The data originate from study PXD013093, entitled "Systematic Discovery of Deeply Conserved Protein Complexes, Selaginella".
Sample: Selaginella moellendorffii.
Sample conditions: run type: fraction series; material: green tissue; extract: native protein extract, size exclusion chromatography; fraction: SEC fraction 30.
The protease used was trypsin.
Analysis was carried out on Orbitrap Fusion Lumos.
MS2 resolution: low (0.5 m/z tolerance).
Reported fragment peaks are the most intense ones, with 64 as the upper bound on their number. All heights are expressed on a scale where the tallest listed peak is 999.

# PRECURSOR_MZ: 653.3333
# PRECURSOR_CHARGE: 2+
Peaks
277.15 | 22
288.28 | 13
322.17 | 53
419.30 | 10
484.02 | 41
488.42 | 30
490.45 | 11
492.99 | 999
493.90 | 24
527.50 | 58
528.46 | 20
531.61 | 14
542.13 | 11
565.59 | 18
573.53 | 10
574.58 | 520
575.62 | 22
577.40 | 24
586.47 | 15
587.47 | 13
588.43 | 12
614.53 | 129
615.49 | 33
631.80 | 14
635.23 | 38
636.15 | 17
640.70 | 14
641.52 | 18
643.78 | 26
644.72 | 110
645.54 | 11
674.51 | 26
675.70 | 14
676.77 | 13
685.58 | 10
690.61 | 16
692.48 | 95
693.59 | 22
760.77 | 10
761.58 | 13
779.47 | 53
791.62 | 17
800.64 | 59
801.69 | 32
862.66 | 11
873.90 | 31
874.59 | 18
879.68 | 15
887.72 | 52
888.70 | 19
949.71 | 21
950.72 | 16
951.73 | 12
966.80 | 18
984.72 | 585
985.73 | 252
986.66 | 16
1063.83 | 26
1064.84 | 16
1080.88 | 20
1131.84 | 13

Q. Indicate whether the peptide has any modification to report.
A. None.

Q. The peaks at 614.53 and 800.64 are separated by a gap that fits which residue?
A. The residue matching the gap of 186.11 is tryptophan (W), residue mass 186.08.

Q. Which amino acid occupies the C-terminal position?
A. It is arginine (R).

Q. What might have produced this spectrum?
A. SAYPSWSPAALR - 0.99

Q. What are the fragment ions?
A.
b3: 322.17
y9-H2O 2+: 484.02
b5-H2O: 488.42
y9 2+: 492.99
y5: 527.50
y5 13C: 528.46
y10 2+: 574.58
y6: 614.53
y6 13C: 615.49
precursor-H2O 2+: 644.72
b6-H2O: 674.51
b6-H2O 13C: 675.70
b6: 692.48
b6 13C: 693.59
b7: 779.47
y7: 800.64
y7 13C: 801.69
y8: 887.72
y8 13C: 888.70
y9: 984.72
y9 13C: 985.73

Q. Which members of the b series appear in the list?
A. b3, b6 and b7.

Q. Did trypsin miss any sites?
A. Missed cleavages: none.

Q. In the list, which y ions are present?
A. y5, y6, y7, y8, y9 and y10.

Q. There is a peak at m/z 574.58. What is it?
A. m/z: 574.58 | Ion: y10 2+ | Description: the last 10 residues (YPSWSPAALR), charge 2+